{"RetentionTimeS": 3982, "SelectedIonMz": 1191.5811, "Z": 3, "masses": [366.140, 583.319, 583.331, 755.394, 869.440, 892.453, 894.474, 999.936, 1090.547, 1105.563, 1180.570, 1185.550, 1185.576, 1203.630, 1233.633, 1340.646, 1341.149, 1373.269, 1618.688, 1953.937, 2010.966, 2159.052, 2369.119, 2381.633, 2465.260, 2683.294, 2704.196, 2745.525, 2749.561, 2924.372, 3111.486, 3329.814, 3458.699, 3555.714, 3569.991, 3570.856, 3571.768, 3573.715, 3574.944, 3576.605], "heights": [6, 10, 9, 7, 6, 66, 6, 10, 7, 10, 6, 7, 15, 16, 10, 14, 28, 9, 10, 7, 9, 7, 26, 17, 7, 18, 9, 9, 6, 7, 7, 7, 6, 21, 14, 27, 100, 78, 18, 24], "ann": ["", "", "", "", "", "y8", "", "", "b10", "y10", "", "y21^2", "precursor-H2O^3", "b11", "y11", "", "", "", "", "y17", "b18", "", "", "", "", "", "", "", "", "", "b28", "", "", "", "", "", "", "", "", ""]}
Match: QNTVGYSLNLISQSNDQ(+0.98)FSLEQNVPFEGSTVR [very low]; or QNTVGYSLNLISQSNDQFSLEQNVPFEGSTVR with an M+1 precursor [very low]; or QNTVGYSLNLISQSN(+0.98)DQFSLEQNVPFEGSTVR [very low]; or QNTVGYSLNLISQ(+0.98)SNDQFSLEQNVPFEGSTVR [very low]

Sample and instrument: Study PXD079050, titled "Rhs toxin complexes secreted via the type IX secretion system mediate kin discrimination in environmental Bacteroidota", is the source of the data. The sample derives from Chryseobacterium nematophagum. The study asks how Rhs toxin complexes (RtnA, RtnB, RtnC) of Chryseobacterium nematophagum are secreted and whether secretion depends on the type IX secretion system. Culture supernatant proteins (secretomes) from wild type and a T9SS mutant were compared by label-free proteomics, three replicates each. The sample: material: culture supernatant (secreted proteins); time: overnight culture; extract: TCA precipitation. Protein digestion was performed with trypsin. Mass spectrometer used: timsTOF HT.